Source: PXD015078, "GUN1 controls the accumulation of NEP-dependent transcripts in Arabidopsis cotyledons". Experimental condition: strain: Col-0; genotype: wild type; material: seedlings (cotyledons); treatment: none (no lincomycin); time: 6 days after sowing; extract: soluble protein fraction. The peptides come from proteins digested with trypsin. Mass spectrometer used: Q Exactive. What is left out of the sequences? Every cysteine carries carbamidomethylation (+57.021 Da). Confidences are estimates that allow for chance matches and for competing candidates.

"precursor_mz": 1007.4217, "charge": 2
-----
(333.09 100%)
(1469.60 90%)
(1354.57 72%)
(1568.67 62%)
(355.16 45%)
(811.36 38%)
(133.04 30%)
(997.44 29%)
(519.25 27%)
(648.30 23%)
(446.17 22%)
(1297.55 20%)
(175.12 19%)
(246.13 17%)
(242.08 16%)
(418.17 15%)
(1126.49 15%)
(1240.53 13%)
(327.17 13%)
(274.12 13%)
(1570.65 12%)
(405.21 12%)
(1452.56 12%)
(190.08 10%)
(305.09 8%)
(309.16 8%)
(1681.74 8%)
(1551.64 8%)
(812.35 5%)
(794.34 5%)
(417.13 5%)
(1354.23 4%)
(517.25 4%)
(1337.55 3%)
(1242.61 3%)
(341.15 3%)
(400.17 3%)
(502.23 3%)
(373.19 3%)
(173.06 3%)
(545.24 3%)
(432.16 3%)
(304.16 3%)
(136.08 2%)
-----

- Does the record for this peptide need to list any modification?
  No modification to report.

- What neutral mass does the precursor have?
  Take the m/z, subtract 1.00728, multiply what remains by 2, and you get 2012.829 Da.

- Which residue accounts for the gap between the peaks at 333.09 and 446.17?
  The difference is 113.08, which corresponds to leucine or isoleucine (L/I), residue mass 113.08.

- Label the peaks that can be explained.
  175.12 -> y1+, 304.16 -> y2+, 405.21 -> y3+, 519.25 -> y4+, 648.30 -> y5+, 811.36 -> y6+, 997.44 -> y7+, 1126.49 -> y8+, 1240.53 -> y9+, 1297.55 -> y10+, 1354.57 -> y11+, 1469.60 -> y12+, 1568.67 -> y13+, 1681.74 -> y14+, 173.06 -> b2+, 333.09 -> b3+, 446.17 -> b4+, 545.24 -> b5+, 502.23 -> y4-NH3+, 794.34 -> y6-NH3+, 1337.55 -> y11-NH3+, 1452.56 -> y12-NH3+, 1551.64 -> y13-NH3+, 305.09 -> a3+, 418.17 -> a4+, 517.25 -> a5+, 246.13 -> int CI-CO, 274.12 -> int CI, 373.19 -> int CIV, 133.04 -> imm(C(cam)), 136.08 -> imm(Y)

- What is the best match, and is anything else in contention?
  GDCIVDGGNEWYENTER (99%)

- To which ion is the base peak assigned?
  The ion b3+ accounts for m/z 333.09: the first 3 residues (GDC), charge 1+.

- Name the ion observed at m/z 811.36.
  At m/z 811.36 the ion is y6+, which denotes the last 6 residues (YENTER), charge 1+.

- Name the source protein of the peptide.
  6-phosphogluconate dehydrogenase, decarboxylating 2 (PGD2, Q9FWA3), residues 99 to 115.

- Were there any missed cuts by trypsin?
  Zero.